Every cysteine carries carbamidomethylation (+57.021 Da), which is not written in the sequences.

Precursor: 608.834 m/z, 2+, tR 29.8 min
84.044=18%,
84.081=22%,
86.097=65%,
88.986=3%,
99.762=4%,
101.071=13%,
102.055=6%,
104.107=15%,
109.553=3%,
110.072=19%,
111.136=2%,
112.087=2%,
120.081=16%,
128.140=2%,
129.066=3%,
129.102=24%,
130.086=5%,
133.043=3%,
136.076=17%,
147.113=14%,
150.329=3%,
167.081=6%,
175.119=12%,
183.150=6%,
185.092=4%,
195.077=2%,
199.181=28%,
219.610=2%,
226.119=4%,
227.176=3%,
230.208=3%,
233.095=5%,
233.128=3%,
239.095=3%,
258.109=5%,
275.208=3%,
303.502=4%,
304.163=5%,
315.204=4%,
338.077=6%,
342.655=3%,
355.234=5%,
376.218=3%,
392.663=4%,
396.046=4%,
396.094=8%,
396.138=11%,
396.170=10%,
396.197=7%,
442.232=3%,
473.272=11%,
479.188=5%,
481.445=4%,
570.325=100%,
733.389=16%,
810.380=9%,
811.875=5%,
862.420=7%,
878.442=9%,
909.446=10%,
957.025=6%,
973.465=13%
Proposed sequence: IIQEYPPTQK
ID confidence: near certain
Alternatives: none
PTMs: none
Bonds covered: 7 of 9
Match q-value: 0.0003
Protein's organism: Schistosoma mansoni
Fragment annotation: {"84.044": "immonium E-H2O", "84.081": "immonium K-NH3", "86.097": "immonium L/I", "101.071": "immonium Q", "102.055": "immonium E", "129.102": "y1-H2O", "130.086": "y1-NH3", "136.076": "immonium Y", "147.113": "y1", "199.181": "a2", "227.176": "b2", "258.109": "internal QE", "355.234": "b3", "376.218": "y3", "473.272": "y4", "570.325": "y5", "733.389": "y6", "973.465": "y8-NH3"}

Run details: Sample origin: Schistosoma mansoni. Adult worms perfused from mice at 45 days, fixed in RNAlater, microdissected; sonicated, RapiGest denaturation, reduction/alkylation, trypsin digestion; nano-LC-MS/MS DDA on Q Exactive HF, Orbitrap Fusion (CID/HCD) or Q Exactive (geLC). Conditions of this sample: material: esophageal fragment; time: adult, 45 days after mouse infection. Digestion of the proteins employed trypsin.